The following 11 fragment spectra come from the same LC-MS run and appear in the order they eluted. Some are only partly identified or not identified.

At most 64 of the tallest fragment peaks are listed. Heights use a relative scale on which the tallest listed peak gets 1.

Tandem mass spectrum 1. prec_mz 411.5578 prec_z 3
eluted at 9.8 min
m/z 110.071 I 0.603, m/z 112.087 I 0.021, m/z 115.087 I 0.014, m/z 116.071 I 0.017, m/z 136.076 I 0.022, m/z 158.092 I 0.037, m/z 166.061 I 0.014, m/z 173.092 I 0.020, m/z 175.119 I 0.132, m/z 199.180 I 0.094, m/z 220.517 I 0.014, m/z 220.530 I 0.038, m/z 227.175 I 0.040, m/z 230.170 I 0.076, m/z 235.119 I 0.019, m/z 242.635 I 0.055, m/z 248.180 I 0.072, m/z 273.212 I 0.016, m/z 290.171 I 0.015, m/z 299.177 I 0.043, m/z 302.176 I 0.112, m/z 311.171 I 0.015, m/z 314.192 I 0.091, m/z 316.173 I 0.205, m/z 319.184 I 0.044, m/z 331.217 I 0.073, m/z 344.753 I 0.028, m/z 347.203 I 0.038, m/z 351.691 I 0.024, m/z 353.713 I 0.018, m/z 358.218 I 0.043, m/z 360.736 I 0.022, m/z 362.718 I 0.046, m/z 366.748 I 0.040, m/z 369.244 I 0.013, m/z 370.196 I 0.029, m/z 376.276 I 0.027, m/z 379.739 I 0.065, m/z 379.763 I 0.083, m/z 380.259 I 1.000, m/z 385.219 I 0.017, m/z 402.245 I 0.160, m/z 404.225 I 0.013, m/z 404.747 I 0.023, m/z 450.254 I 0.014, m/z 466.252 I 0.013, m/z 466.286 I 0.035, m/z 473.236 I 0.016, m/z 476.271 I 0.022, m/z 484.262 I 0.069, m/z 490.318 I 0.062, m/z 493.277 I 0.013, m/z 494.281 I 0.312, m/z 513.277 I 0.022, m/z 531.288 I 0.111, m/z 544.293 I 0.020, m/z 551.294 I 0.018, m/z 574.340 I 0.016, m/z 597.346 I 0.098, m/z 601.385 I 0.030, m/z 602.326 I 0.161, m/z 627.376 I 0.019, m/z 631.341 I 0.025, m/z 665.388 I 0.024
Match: [TMT6plex]-TYHAEGGIR (99%)
Residues the ladder does not order: none
Explained peaks:
110.071 imm H
494.281 b2
316.173 b3 2+
602.326 y6
402.245 y4
175.119 y1
531.288 y5
230.170 tag ion
331.217 b1
158.092 y1-NH3
466.286 a2
370.196 y7 2+
631.341 b3
351.691 b4 2+
513.277 y5-H2O
136.076 imm Y
476.271 b2-H2O
112.087 imm R-NH3
385.219 y4-NH3
473.236 b7 2+

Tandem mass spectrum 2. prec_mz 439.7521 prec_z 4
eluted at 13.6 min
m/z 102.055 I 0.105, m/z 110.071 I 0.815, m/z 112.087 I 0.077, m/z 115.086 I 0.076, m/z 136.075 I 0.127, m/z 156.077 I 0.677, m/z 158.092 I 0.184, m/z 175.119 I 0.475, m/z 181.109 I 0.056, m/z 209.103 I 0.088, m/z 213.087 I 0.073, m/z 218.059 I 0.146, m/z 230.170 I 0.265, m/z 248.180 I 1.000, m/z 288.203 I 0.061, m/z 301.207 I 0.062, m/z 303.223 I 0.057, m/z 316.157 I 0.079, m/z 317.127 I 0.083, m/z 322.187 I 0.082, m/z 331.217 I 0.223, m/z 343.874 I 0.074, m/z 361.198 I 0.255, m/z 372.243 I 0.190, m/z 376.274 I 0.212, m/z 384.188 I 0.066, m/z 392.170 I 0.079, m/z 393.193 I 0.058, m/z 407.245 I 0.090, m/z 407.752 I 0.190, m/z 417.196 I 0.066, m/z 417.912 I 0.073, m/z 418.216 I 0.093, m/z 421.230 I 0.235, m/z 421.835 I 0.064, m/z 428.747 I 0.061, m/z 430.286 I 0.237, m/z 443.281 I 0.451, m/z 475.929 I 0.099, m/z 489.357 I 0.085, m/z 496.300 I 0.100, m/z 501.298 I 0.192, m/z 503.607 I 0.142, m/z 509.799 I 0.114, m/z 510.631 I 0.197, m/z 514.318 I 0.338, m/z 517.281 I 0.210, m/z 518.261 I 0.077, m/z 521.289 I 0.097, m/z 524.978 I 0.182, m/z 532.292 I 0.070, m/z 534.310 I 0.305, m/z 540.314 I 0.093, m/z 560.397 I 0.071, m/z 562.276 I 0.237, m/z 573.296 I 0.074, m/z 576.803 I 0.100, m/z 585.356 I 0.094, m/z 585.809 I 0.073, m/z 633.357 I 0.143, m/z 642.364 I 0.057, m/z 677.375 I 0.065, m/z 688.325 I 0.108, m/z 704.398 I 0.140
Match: [TMT6plex]-AAAAAETVHAHAHLR via the M+1 peak (90%)
Residues the ladder does not order: T7-V8, A12-H13
Explained peaks:
110.071 imm H
175.119 y1
443.281 b3
514.318 b4
230.170 tag ion
421.230 y7 2+
517.281 b9-H2O 2+
372.243 b2
158.092 y1-NH3
633.357 y5
704.398 y6
102.055 imm E
576.803 y10-H2O 2+
496.300 y4
521.289 y9 2+
585.356 b5
322.187 int AHL
112.087 imm R-NH3
585.809 y10 2+
417.196 int HAHA
301.207 b1
288.203 y2

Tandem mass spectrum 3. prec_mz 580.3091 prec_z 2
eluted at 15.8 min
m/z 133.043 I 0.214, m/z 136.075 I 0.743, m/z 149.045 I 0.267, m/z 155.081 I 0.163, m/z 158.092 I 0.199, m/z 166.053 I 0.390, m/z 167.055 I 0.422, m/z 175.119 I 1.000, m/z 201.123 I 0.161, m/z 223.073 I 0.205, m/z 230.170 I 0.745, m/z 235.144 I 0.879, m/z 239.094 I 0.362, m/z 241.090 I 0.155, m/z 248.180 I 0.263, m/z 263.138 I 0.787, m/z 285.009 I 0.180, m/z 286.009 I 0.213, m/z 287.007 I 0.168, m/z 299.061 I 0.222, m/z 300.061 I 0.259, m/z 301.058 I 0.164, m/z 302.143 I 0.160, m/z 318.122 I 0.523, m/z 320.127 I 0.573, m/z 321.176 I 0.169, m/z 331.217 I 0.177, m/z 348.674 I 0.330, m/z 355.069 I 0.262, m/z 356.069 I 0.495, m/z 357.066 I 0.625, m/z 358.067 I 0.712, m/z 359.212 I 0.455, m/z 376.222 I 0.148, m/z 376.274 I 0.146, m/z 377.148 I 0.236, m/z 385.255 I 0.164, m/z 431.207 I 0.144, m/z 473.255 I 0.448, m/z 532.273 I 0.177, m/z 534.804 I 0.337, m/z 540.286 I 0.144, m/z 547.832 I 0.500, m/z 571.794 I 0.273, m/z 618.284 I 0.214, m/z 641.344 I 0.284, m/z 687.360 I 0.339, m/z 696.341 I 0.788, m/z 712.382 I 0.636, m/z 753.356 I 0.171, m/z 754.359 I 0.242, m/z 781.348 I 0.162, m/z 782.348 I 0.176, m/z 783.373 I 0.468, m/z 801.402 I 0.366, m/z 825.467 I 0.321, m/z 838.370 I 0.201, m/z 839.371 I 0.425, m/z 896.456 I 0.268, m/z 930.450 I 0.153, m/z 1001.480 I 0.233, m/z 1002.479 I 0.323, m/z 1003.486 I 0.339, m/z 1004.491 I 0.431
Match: [TMT6plex]-ENPAALC[Carbamidomethyl]R (99%)
Residues the ladder does not order: P3-A4
Explained peaks:
175.119 y1
230.170 tag ion
712.382 b5
318.122 y2-NH3
359.212 b1
473.255 b2
801.402 y7
687.360 y6
825.467 b6
641.344 b4
571.794 precursor-NH3 2+
133.043 imm C(cam)
158.092 y1-NH3
331.217 a1
431.207 y3-NH3

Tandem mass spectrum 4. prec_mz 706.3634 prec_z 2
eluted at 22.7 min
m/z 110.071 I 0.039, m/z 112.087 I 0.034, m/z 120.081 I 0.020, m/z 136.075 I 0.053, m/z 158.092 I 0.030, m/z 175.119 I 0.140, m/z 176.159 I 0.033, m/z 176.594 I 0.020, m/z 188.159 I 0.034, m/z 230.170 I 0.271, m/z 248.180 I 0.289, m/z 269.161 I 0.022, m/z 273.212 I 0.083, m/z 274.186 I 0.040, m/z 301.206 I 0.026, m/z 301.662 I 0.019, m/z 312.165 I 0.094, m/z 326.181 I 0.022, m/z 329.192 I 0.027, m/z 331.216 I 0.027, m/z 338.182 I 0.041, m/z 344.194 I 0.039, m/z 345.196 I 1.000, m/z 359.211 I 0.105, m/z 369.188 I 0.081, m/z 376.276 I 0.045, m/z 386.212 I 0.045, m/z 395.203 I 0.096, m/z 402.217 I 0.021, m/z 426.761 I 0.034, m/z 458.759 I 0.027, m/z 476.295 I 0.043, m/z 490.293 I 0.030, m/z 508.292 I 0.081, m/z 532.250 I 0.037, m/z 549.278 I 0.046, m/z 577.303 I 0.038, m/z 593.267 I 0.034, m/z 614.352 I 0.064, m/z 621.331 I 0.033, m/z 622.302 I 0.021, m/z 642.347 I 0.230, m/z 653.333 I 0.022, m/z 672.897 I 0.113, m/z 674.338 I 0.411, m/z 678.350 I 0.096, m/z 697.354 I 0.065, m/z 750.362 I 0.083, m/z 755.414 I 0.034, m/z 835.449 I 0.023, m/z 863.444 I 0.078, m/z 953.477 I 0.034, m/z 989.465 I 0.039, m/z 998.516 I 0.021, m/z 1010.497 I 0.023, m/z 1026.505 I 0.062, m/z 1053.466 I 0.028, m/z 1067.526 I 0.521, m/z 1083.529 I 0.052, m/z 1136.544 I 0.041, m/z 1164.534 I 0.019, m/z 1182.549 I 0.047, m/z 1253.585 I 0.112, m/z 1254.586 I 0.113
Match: [TMT6plex]-N[Deamidated]GYGQIYGPGR (99%)
Residues the ladder does not order: Y3-G4, P9-G10
Explained peaks:
345.196 b1
1067.526 y10
230.170 tag ion
175.119 y1
312.165 y3-NH3
750.362 b5
369.188 y4-NH3
863.444 b6
697.354 precursor-H2O 2+
1026.505 b7
136.075 imm Y
1083.529 b8
549.278 y5
386.212 y4
532.250 y5-NH3
112.087 imm R-NH3
158.092 y1-NH3
329.192 y3
1010.497 y9
835.449 a6
402.217 b2
998.516 a7
622.302 b4

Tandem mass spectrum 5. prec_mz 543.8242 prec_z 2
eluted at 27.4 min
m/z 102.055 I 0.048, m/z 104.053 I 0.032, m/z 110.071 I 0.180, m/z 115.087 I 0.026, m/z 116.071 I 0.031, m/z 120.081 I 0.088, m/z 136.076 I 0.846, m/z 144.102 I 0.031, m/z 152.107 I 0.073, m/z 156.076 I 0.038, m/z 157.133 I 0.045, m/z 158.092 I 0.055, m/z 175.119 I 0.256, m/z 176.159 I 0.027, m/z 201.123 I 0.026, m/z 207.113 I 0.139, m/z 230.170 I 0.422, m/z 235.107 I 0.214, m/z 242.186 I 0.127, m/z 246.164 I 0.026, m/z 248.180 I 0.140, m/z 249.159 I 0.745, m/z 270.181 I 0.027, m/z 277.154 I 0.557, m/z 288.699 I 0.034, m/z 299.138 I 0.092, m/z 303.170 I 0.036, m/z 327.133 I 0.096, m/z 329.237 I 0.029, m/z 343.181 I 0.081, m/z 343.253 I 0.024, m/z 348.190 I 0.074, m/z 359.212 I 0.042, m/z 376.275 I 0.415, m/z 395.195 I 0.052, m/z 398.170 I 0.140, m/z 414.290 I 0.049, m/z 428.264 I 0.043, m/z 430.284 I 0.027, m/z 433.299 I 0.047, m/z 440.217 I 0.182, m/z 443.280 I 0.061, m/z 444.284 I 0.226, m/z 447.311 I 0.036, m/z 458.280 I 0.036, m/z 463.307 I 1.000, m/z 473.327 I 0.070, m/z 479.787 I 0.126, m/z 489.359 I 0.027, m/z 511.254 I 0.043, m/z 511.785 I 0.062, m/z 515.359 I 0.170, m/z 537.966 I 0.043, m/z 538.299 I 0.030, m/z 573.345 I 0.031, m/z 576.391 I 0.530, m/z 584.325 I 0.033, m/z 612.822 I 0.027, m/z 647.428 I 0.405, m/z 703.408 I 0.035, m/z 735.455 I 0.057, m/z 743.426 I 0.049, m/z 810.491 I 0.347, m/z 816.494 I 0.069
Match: IYYAISK[TMT6plex] (95%)
Residues the ladder does not order: I1-Y2
Explained peaks:
463.307 y2
136.076 imm Y
249.159 a2
277.154 b2
576.391 y3
230.170 tag ion
376.275 y1
647.428 y4
810.491 y5
235.107 int YA
440.217 b3
398.170 int YYA
207.113 int YA-CO
327.133 int YY
299.138 int YY-CO
348.190 int YAI
511.254 b4
201.123 int IS

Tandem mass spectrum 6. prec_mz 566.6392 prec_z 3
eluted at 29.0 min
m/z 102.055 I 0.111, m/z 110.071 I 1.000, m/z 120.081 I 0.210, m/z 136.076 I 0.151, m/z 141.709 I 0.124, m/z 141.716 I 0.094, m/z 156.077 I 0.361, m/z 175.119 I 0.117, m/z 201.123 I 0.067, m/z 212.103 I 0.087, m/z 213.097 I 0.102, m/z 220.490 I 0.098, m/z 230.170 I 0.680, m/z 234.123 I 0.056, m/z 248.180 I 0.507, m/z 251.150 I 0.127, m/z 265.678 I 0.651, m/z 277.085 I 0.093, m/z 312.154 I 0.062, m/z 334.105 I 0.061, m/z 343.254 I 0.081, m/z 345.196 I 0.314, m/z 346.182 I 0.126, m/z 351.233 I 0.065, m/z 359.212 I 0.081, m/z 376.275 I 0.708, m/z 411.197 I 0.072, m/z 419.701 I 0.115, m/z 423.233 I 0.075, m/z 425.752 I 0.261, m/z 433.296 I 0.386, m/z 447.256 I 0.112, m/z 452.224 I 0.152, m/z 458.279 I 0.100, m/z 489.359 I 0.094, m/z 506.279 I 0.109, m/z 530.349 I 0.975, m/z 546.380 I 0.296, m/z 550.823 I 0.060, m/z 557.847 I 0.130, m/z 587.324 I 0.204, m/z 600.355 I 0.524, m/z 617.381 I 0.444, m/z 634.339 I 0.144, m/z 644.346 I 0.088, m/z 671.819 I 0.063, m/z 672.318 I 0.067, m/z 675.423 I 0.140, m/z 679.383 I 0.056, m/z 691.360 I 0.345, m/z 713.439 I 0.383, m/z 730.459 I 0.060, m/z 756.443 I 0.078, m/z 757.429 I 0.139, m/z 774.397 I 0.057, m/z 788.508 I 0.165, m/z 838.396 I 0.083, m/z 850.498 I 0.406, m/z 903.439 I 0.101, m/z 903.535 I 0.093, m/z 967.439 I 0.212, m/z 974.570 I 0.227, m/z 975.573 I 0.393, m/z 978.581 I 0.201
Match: [TMT6plex]-FEQGM[Oxidation]ELSPGK[TMT6plex] via the M+1 peak (99%)
Residues the ladder does not order: F1-E2
Explained peaks:
530.349 y3
376.275 y1
230.170 tag ion
265.678 y3 2+
600.355 y4-NH3
617.381 y4
433.296 y2
713.439 y5-NH3
691.360 b4
967.439 b6
120.081 imm F
634.339 b3
102.055 imm E
506.279 b2
903.439 b6-CH4SO
838.396 b5
334.105 int GM[Oxidation]E
730.459 y5
774.397 b5-CH4SO

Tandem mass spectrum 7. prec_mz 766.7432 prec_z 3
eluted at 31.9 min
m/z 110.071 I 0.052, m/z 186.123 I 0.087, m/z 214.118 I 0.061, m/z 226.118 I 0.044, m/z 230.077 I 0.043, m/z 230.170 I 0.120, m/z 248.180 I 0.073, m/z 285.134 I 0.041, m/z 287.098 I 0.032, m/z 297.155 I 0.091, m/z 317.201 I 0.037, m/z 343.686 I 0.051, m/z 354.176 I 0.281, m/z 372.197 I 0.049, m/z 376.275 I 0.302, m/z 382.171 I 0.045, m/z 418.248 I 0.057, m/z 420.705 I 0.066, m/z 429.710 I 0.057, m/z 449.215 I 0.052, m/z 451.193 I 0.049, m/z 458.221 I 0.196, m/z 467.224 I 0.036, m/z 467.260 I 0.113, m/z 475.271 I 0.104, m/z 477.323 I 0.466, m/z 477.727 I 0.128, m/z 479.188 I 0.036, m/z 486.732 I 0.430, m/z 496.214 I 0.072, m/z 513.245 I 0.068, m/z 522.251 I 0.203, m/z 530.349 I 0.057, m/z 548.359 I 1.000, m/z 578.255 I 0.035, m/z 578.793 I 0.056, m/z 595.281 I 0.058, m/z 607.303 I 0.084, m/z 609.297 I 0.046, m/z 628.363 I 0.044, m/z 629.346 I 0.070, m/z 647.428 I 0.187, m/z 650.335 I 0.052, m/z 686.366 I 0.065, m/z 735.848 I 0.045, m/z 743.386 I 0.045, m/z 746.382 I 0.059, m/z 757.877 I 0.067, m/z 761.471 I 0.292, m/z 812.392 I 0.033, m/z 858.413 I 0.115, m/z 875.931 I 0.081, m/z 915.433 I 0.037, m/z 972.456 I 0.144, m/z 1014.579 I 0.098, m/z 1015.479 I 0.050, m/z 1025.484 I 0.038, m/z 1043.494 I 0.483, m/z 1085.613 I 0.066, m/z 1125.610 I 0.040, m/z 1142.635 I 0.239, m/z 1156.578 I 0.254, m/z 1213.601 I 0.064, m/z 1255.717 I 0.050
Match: [TMT6plex]-STGPGGGDGGALGAD[Dehydrated]GVNVATK[TMT6plex] (85%)
Residues the ladder does not order: P4-G5, D15-V17
Explained peaks:
548.359 y3
1043.494 b11
477.323 y2
376.275 y1
761.471 y5
1156.578 b12
1142.635 y10
647.428 y4
972.456 b10
230.170 tag ion
858.413 b8
475.271 b3
1014.579 y8
186.123 int VN-CO
629.346 b5
1085.613 y9
686.366 b6
1213.601 b13
214.118 int VN
418.248 b2
530.349 y3-H2O
1255.717 y11
743.386 b7
628.363 y11 2+
230.077 int GGD
1125.610 y10-NH3
1025.484 b11-H2O
317.201 b1
915.433 b9
287.098 int GGGD

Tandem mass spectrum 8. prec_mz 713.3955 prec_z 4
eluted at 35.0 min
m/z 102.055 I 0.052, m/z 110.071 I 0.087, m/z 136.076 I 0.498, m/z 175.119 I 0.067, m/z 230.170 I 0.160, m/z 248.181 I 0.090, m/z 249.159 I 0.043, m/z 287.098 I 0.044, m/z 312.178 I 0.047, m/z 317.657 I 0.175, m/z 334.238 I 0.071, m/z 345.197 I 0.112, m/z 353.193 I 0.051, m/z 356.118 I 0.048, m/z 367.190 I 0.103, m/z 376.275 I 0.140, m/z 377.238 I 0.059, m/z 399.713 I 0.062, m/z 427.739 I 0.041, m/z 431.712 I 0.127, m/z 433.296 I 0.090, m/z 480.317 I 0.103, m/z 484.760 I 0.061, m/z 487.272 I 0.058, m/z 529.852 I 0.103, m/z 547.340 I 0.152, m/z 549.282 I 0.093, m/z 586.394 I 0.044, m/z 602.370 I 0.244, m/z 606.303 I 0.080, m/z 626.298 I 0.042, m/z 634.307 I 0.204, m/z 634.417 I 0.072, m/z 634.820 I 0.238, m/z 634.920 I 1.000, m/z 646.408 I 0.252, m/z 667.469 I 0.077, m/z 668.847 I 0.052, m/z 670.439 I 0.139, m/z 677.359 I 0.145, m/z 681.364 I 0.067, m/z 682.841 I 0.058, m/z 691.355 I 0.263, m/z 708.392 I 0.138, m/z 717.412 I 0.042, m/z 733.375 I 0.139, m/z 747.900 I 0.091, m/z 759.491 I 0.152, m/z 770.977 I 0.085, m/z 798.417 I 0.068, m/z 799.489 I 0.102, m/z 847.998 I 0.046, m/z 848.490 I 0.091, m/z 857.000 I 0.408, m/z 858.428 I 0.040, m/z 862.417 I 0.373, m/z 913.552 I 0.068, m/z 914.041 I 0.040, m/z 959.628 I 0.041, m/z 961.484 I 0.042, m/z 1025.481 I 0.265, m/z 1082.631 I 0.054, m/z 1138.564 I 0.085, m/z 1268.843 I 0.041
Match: [TMT6plex]-EQM[Oxidation]VEYLN[Deamidated]GNSAPIVK[TMT6plex]PEK[TMT6plex] (98%)
Residues the ladder does not order: E1-Q2, N10-S11, P17-E18
Explained peaks:
634.920 y7 2+
136.076 imm Y
857.000 y12 2+
862.417 b5
1025.481 b6
602.370 y3
634.307 b3
230.170 tag ion
376.275 y1
733.375 b4
670.439 y8 2+
529.852 y5 2+
480.317 y4 2+
799.489 y11 2+
848.490 y12-NH3 2+
770.977 y10 2+
1138.564 b7
667.469 int PIVK[TMT6plex]
798.417 b5-CH4SO
487.272 b2
102.055 imm E
847.998 y12-H2O 2+
287.098 int N[Deamidated]GN
586.394 y6 2+
961.484 b6-CH4SO
959.628 y4
1268.843 y7

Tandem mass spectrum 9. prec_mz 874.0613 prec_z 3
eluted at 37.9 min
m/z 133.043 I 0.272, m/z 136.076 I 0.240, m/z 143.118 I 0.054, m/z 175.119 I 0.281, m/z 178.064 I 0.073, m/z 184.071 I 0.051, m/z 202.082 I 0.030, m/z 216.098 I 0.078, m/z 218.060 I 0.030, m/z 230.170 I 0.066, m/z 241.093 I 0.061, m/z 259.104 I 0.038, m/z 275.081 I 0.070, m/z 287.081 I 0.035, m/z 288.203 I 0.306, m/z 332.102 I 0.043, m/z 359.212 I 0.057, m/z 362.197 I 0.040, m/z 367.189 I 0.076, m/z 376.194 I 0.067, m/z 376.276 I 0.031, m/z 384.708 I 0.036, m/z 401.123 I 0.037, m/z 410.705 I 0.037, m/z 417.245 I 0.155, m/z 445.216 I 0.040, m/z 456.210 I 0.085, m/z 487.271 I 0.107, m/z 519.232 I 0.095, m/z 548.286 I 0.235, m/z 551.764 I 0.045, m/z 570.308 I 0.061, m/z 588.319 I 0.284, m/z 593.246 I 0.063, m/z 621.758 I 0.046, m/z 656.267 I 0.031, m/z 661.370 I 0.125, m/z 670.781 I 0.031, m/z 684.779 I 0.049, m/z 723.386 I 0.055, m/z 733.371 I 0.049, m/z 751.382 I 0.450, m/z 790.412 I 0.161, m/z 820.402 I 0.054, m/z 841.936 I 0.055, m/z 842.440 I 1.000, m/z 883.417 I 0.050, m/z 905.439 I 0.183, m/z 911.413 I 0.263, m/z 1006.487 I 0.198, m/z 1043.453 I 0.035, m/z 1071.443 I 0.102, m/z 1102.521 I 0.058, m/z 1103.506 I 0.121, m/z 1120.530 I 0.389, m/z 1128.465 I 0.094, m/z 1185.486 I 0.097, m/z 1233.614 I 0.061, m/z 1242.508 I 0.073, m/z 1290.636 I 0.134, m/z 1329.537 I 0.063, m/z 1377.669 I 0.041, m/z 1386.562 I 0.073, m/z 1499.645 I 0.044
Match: [TMT6plex]-EQTYC[Carbamidomethyl]C[Carbamidomethyl]GGGSGLNTDEIMEIR via the M+1 peak (99%)
Residues the ladder does not order: none
Explained peaks:
751.382 b4
1120.530 y9
288.203 y2
588.319 b3
175.119 y1
133.043 imm C(cam)
911.413 b5
136.076 imm Y
548.286 y4
1006.487 y8
905.439 y7
790.412 y6
417.245 y3
1290.636 y11
661.370 y5
1103.506 y9-NH3
487.271 b2
1071.443 b6
1185.486 b8
1128.465 b7
216.098 int NT
1386.562 b11
1242.508 b9
275.081 int C[Carbamidomethyl]GG
230.170 tag ion
1329.537 b10
1233.614 y10
570.308 b3-H2O
1102.521 y9-H2O
359.212 b1
723.386 a4
184.071 int GGS-H2O
883.417 a5
733.371 b4-H2O
551.764 y9-H2O 2+
1499.645 b12
332.102 int C[Carbamidomethyl]GGG
1377.669 y12
259.104 int GGGS
1043.453 a6
202.082 int GGS
218.060 int C[Carbamidomethyl]G

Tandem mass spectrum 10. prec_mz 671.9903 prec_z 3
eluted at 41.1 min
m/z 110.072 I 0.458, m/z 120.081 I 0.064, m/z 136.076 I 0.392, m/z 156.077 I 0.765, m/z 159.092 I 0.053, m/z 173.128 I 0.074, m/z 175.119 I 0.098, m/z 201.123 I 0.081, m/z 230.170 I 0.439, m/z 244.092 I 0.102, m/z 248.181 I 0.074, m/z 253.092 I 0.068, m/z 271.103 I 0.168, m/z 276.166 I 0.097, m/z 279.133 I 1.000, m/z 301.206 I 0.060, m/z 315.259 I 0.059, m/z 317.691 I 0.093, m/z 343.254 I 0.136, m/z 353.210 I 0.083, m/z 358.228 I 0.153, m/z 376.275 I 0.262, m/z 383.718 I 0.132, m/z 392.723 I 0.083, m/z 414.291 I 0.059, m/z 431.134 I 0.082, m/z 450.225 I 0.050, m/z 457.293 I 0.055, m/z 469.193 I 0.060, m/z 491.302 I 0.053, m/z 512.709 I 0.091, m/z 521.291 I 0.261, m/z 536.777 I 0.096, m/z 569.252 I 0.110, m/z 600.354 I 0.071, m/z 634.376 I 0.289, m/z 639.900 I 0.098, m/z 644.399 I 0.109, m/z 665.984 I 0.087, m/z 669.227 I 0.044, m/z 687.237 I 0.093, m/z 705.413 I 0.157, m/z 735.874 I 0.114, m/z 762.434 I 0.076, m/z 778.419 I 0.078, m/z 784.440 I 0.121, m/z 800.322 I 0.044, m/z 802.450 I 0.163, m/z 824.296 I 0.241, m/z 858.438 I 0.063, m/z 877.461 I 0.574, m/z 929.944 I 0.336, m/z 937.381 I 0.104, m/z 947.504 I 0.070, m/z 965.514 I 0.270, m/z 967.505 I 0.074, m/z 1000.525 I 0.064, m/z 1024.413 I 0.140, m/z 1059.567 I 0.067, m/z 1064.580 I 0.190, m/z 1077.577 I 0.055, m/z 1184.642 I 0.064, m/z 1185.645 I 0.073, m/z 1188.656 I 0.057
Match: none found

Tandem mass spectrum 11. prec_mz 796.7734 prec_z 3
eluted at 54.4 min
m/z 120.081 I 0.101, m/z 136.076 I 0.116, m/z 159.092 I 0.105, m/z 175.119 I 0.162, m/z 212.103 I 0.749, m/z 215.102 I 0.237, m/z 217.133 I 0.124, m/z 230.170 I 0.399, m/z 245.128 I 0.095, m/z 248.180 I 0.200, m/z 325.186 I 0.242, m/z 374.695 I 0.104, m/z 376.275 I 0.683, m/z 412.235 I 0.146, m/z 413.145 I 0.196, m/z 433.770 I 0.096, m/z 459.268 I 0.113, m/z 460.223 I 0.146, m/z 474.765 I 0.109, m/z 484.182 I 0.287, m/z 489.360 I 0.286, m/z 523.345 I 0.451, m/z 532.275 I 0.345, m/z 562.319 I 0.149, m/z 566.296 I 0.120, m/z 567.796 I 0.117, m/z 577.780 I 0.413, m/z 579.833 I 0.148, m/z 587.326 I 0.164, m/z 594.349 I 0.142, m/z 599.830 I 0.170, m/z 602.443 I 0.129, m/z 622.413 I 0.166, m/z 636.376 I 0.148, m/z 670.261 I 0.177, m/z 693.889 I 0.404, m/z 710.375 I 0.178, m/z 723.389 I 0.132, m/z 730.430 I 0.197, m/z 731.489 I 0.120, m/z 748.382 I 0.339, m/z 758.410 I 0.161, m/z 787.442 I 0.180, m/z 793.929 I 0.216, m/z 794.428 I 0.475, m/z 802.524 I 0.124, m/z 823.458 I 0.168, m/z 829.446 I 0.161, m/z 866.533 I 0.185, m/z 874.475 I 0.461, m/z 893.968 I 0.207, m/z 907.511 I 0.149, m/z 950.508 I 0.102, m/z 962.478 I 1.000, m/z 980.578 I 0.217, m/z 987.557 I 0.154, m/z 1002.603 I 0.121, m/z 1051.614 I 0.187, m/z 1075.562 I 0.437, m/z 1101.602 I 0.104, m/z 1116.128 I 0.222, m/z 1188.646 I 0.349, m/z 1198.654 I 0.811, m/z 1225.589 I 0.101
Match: [TMT6plex]-FGQGEVDILPNISSLQAAAAR via the M+2 peak (99%)
Residues the ladder does not order: F1-Q3, G4-E5, V6-D7, S14-L15
Explained peaks:
962.478 b7
1198.654 y12
874.475 y9
1075.562 b8
230.170 tag ion
1188.646 b9
748.382 b5
325.186 int LPN
787.442 y8
599.830 y12 2+
587.326 y6
175.119 y1
829.446 b6-H2O
987.557 y10
562.319 b3
459.268 y5
1101.602 y11
120.081 imm F

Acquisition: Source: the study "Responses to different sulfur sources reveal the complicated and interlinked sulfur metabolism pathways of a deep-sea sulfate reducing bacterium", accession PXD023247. The biological material was derived from Oceanidesulfovibrio marinus. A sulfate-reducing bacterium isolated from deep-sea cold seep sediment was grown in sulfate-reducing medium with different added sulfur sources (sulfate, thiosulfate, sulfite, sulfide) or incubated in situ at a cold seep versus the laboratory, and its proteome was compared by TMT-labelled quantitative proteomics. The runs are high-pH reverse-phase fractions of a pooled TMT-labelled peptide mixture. Recorded for this sample: run type: fraction series; strain: CS1; material: cells. Proteins were digested with trypsin. The mass spectrometer used was Q Exactive Plus, with HCD as the fragmentation method.